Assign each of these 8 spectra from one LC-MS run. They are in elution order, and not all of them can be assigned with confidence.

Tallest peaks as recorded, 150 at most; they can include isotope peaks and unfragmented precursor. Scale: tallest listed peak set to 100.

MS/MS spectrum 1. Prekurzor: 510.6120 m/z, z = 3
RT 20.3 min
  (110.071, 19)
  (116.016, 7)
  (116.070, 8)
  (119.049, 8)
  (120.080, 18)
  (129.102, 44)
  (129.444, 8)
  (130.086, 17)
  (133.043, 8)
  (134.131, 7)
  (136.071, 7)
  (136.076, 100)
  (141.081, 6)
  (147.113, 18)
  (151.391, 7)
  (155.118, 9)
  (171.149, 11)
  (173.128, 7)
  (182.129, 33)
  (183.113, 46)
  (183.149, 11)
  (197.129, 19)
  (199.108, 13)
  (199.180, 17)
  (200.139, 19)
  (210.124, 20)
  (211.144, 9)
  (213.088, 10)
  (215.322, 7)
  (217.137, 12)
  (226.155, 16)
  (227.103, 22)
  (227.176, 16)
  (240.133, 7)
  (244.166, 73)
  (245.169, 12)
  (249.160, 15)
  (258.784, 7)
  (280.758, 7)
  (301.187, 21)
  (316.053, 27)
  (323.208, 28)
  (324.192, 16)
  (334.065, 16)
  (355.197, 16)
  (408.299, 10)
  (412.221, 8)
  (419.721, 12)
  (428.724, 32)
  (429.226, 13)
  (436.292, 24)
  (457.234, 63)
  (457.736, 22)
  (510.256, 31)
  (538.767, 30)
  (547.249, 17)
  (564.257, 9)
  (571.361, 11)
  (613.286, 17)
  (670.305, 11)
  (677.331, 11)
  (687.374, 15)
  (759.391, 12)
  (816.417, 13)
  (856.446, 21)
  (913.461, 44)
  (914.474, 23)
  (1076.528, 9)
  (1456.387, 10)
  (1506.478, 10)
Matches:
  QVLLYPEKEE(+57.02)PK 25%
  QVLLYPEK(+57.02)EEPK 25%
  QVLLYPEKE(+57.02)EPK 20%
The doubt is over which residue is modified.
Interpreted peaks for the leading candidate:
- 129.102: y1-H2O
- 130.086: y1-NH3
- 136.076: Y immonium
- 147.113: y1
- 199.108: internal PE-CO
- 199.180: internal LL-CO
- 200.139: a2
- 210.124: b2-H2O
- 226.155: y2-H2O
- 227.103: internal PE
- 227.176: internal LL
- 244.166: y2
- 245.169: y2 isotope
- 323.208: b3-H2O
- 324.192: b3-NH3
- 355.197: internal PEK
- 412.221: y3-H2O
- 436.292: b4-H2O
- 457.234: y7++
- 457.736: y7++ isotope
- 538.767: y8++
- 670.305: internal PEKEE(+57.02)
- 687.374: y5
- 816.417: y6
- 913.461: y7
- 1076.528: y8

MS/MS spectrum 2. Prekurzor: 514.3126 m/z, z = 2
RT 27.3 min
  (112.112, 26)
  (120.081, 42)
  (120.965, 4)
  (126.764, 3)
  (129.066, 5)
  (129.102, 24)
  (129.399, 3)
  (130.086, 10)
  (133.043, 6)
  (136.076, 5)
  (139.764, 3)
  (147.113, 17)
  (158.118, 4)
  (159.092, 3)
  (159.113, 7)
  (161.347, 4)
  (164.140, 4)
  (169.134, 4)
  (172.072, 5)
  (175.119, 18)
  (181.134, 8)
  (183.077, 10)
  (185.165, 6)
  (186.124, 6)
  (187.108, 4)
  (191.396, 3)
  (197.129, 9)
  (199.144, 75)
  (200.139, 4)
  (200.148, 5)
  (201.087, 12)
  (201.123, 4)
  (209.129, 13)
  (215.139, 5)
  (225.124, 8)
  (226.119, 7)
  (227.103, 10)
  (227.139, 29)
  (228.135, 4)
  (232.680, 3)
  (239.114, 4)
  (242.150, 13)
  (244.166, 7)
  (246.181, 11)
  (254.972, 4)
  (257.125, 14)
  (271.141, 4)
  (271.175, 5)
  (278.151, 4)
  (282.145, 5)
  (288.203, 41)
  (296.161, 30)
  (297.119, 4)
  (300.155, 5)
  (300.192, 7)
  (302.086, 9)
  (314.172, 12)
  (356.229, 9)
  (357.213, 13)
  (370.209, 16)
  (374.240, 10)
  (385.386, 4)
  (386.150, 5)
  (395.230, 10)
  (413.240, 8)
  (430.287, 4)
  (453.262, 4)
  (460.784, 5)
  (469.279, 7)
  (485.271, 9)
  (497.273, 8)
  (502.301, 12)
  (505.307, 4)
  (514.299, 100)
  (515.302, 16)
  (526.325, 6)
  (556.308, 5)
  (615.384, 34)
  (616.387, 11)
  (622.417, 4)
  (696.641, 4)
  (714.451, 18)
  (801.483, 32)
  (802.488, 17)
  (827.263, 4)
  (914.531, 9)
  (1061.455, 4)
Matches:
  (+26.02)-LSSVLQQVK 70%
Interpreted peaks:
- 112.112: a1
- 129.102: y1-H2O
- 130.086: y1-NH3
- 147.113: y1
- 159.113: internal SV-CO
- 187.108: internal SV
- 199.144: a2
- 200.139: internal QV-CO
- 200.148: a2 isotope
- 209.129: b2-H2O
- 227.139: b2
- 228.135: internal QV
- 242.150: internal LQ
- 246.181: y2
- 257.125: internal QQ
- 296.161: b3-H2O
- 300.192: internal SVL
- 314.172: b3
- 356.229: y3-H2O
- 357.213: y3-NH3
- 370.209: internal LQQ
- 374.240: y3
- 395.230: b4-H2O
- 413.240: b4
- 469.279: internal VLQQ
- 485.271: y4-NH3
- 502.301: y4
- 505.307: p-H2O++
- 526.325: b5
- 615.384: y5
- 616.387: y5 isotope
- 714.451: y6
- 801.483: y7
- 802.488: y7 isotope

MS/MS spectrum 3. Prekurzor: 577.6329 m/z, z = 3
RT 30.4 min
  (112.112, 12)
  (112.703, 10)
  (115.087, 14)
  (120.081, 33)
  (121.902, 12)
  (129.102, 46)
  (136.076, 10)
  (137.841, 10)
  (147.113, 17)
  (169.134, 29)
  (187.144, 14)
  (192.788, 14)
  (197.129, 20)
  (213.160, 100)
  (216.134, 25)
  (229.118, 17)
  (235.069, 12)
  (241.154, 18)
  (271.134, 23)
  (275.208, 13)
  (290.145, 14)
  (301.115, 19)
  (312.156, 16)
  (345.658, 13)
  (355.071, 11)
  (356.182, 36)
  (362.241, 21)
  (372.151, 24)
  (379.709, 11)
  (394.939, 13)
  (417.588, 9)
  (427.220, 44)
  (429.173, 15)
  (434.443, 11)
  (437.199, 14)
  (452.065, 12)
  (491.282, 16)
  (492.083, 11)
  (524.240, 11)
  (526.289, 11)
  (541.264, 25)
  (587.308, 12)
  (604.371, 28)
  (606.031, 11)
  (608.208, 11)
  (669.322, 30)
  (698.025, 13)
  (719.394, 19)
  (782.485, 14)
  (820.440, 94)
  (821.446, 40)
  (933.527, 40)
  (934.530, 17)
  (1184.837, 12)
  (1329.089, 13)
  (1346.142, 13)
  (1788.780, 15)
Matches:
  (+26.02)-TLDANQEITDLESKK 90%
Error: +2.0 ppm
Interpreted peaks:
- 129.102: y1-H2O
- 147.113: y1
- 213.160: a2
- 216.134: internal SK
- 229.118: internal LD
- 241.154: b2
- 275.208: y2
- 301.115: internal DAN
- 356.182: b3
- 362.241: y3
- 372.151: internal NQE
- 427.220: b4
- 429.173: internal DANQ
- 491.282: y4
- 524.240: b5-NH3
- 541.264: b5
- 587.308: y10-NH3++
- 604.371: y5
- 669.322: b6
- 719.394: y6
- 820.440: y7
- 821.446: y7 isotope
- 933.527: y8
- 934.530: y8 isotope

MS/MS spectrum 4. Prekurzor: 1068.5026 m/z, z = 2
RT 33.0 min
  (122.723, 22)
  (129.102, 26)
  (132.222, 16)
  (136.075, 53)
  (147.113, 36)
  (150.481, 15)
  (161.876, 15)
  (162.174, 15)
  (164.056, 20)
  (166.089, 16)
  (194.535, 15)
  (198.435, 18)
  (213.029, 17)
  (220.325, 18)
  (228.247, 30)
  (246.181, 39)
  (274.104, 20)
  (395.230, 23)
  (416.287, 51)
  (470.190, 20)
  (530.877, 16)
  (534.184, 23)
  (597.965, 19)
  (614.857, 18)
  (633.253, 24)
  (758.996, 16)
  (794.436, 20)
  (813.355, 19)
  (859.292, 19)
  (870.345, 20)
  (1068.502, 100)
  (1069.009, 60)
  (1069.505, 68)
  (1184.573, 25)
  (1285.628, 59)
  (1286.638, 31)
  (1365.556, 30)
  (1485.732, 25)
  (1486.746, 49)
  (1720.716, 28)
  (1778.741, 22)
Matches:
  YDDGTVSITSTSDLQDGLVK, carrying a sodium ion in place of a proton (+21.982 Da) at an undetermined site 40%
Interpreted peaks:
- 129.102: y1-H2O
- 136.075: Y immonium
- 147.113: y1
- 246.181: y2
- 274.104: internal DGT
- 416.287: y4
- 534.184: b5-H2O
- 633.253: b6-H2O
- 794.436: y7
- 1068.502: p++
- 1069.009: p++ isotope
- 1069.505: p++ 2nd isotope
- 1184.573: y11
- 1285.628: y12
- 1286.638: y12 isotope
- 1485.732: y14
- 1720.716: b16

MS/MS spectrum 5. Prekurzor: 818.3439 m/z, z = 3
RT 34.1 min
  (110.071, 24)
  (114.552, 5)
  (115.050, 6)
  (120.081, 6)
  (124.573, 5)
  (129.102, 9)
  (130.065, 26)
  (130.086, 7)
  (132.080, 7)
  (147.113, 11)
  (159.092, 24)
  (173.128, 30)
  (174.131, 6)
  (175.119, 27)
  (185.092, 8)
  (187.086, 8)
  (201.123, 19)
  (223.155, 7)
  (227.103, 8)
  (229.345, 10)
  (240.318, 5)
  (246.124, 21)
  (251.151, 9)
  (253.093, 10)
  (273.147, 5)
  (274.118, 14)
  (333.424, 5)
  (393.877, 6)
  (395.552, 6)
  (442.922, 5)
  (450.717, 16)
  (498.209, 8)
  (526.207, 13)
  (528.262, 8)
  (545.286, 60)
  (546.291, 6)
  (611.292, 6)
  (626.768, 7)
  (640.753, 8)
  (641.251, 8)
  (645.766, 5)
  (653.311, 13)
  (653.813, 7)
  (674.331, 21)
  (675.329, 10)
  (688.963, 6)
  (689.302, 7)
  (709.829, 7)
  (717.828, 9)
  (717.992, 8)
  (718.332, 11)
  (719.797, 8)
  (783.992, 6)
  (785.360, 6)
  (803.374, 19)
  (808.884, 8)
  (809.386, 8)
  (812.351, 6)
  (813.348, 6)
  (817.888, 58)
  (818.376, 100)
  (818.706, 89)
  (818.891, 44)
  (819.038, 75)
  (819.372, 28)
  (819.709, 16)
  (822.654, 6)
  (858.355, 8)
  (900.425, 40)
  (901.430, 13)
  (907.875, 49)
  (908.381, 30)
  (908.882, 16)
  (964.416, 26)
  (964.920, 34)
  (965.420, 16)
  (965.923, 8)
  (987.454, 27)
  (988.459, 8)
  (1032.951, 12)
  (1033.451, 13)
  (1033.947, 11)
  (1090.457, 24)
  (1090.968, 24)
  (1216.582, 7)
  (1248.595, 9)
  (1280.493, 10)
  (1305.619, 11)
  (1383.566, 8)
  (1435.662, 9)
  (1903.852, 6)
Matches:
  SWDHLTC(+57.02)TAEGWSPEEPC(+57.02)LR with a sodium ion in place of a proton (+21.982 Da) (unlocalised) 90%
Interpreted peaks:
- 110.071: H immonium
- 159.092: W immonium
- 175.119: y1
- 185.092: internal SP
- 223.155: internal HL-CO
- 227.103: internal PE
- 246.124: a2
- 251.151: internal HL
- 253.093: internal DH
- 273.147: y4++
- 274.118: b2
- 450.717: y7++
- 498.209: a4
- 526.207: b4
- 528.262: y4-NH3
- 545.286: y4
- 546.291: y4 isotope
- 640.753: b11++
- 641.251: b11++ isotope
- 674.331: y5
- 675.329: y5 isotope
- 688.963: y17+++
- 689.302: y17+++ isotope
- 785.360: y6-H2O
- 803.374: y6
- 812.351: p-H2O+++
- 900.425: y7
- 901.430: y7 isotope
- 907.875: y15++
- 908.381: y15++ isotope
- 908.882: y15++ 2nd isotope
- 964.416: y16++
- 964.920: y16++ isotope
- 965.420: y16++ 2nd isotope
- 965.923: y16++ 3rd isotope
- 987.454: y8
- 988.459: y8 isotope
- 1032.951: y17++
- 1033.451: y17++ isotope
- 1033.947: y17++ 2nd isotope
- 1090.457: y18++
- 1090.968: y18++ isotope
- 1280.493: b11

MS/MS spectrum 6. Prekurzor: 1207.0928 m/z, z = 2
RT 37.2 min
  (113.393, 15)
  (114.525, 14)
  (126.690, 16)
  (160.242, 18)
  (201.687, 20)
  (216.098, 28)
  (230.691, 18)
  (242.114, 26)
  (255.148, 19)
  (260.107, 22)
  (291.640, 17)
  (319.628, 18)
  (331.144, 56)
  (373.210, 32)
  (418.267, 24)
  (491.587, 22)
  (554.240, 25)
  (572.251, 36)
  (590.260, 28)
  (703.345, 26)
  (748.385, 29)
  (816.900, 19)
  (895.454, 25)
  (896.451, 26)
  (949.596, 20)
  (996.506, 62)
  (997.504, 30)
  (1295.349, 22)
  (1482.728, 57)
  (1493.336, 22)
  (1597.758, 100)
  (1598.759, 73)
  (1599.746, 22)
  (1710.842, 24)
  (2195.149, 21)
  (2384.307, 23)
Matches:
  AMQSTALIN(+0.98)GMAQVTFNSETAVK 90%
Molecular formula: C102H169N27O36S2
Error: +1.9 ppm
Interpreted peaks:
- 216.098: internal QS
- 260.107: internal MQ
- 331.144: b3
- 373.210: internal STAL
- 418.267: y4
- 572.251: b6-H2O
- 590.260: b6
- 703.345: b7
- 748.385: y7
- 895.454: y8
- 896.451: y8 isotope
- 996.506: y9
- 997.504: y9 isotope
- 1482.728: y14
- 1597.758: y15
- 1598.759: y15 isotope
- 1710.842: y16

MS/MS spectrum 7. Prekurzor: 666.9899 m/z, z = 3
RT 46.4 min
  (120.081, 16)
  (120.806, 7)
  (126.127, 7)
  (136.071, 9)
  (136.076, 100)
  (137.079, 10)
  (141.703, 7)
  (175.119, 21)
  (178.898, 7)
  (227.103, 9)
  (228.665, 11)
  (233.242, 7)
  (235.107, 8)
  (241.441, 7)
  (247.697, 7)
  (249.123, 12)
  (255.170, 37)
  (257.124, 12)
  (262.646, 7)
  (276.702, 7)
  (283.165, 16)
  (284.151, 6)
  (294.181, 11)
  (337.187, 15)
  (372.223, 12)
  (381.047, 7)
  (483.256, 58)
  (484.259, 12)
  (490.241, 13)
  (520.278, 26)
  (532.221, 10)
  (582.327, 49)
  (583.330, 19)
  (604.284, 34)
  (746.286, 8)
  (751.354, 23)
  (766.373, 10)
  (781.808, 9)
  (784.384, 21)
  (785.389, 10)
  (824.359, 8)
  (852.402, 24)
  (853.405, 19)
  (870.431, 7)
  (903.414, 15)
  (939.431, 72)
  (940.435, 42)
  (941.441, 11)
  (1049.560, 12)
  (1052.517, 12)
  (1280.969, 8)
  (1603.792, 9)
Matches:
  (+26.02)-LSQQVSDYLSTFNWER 90%
Error: -0.2 ppm
Interpreted peaks:
- 120.081: F immonium
- 136.076: Y immonium
- 137.079: Y immonium isotope
- 175.119: y1
- 249.123: internal TF
- 257.124: internal QQ
- 337.187: b3-H2O
- 483.256: b4
- 484.259: b4 isotope
- 490.241: y3
- 582.327: b5
- 583.330: b5 isotope
- 604.284: y4
- 751.354: y5
- 766.373: b7-H2O
- 784.384: b7
- 785.389: b7 isotope
- 852.402: y6
- 853.405: y6 isotope
- 939.431: y7
- 940.435: y7 isotope
- 941.441: y7 2nd isotope
- 1052.517: y8

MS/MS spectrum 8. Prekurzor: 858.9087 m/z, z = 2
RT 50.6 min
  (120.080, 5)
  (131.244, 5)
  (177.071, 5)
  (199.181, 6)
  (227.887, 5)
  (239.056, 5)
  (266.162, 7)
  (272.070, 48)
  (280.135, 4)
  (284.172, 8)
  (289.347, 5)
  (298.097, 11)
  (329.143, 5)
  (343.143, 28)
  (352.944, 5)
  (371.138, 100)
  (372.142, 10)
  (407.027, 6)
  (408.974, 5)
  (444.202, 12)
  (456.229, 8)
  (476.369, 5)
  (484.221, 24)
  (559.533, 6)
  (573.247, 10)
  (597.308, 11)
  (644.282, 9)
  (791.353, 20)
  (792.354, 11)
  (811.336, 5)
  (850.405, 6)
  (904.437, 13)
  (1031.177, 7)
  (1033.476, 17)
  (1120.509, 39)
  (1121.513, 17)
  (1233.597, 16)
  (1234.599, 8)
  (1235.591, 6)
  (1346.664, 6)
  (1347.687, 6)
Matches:
  C(+57.02)Q(-17.03)VLLSELFAEC(+57.02)HK 75%
Interpreted peaks:
- 120.080: F immonium
- 266.162: y2-H2O
- 272.070: b2
- 284.172: y2
- 298.097: internal C(+57.02)H
- 343.143: a3
- 371.138: b3
- 372.142: b3 isotope
- 444.202: y3
- 456.229: a4
- 484.221: b4
- 573.247: y4
- 597.308: b5
- 644.282: y5
- 791.353: y6
- 792.354: y6 isotope
- 904.437: y7
- 1033.476: y8
- 1120.509: y9
- 1121.513: y9 isotope
- 1233.597: y10
- 1234.599: y10 isotope
- 1346.664: y11

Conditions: Proteolysis: trypsin. For these measurements the instrument was Q Exactive.